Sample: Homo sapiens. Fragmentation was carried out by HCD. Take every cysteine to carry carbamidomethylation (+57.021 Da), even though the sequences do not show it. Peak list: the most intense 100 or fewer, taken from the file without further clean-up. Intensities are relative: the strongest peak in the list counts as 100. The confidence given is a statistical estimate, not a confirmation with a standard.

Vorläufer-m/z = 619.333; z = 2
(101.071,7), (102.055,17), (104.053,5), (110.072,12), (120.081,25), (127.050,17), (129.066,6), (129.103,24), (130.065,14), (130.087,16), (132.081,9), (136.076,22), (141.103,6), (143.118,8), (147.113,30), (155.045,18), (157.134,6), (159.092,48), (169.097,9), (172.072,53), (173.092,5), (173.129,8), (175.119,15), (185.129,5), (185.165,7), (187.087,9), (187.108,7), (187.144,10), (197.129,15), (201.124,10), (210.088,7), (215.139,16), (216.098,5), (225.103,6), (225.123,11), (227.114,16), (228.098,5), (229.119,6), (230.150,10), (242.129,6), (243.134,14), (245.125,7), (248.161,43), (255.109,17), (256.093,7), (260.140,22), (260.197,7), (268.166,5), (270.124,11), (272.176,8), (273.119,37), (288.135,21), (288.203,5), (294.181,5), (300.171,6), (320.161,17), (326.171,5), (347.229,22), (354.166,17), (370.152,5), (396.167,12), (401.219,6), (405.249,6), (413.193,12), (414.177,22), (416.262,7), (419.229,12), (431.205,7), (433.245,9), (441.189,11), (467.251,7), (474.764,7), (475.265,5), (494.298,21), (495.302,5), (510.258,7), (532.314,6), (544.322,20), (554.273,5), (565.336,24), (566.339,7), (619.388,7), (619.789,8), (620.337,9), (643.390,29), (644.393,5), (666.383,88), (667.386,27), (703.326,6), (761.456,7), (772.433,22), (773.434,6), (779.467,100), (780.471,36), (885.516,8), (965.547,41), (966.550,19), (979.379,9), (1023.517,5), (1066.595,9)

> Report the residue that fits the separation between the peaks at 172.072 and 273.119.
The separation is 101.047, consistent with threonine (T) at residue mass 101.048.

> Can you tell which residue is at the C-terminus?
Lysine (K).

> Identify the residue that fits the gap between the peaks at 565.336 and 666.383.
The interval measures 101.047 and matches threonine (T), residue mass 101.048.

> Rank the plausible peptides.
#1 GNTWLTAFVTK - very high

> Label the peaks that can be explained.
F immonium at 120.08, y1-18 at 129.10, y1-17 at 130.09, y1 at 147.11, b2-17 at 155.05, W immonium at 159.09, b2 at 172.07, int. TA at 173.09, int. VT-28 at 173.13, int. LT-28 at 187.14, int. LT-18 at 197.13, int. VT at 201.12, int. LT at 215.14, int. NT at 216.10, y2-18 at 230.15, a3 at 245.13, y2 at 248.16, b3-18 at 255.11, b3-17 at 256.09, int. TW-28 at 260.14, int. TW-18 at 270.12, int. WL-28 at 272.18, b3 at 273.12, int. TW at 288.14, int. WL at 300.17, int. TAF at 320.16, y3 at 347.23, int. TWL at 401.22, int. TAFV at 419.23, int. LTAF at 433.25, b4-18 at 441.19, y8-17(2+) at 474.76, y8-17(2+) 13C at 475.27, y4 at 494.30, y4 13C at 495.30, b5-18 at 554.27, y5 at 565.34, y5 13C at 566.34, y6 at 666.38, y6 13C at 667.39, y7-18 at 761.46, y7 at 779.47, y7 13C at 780.47, y8 at 965.55, y8 13C at 966.55, y9 at 1066.60

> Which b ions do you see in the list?
b2 and b3.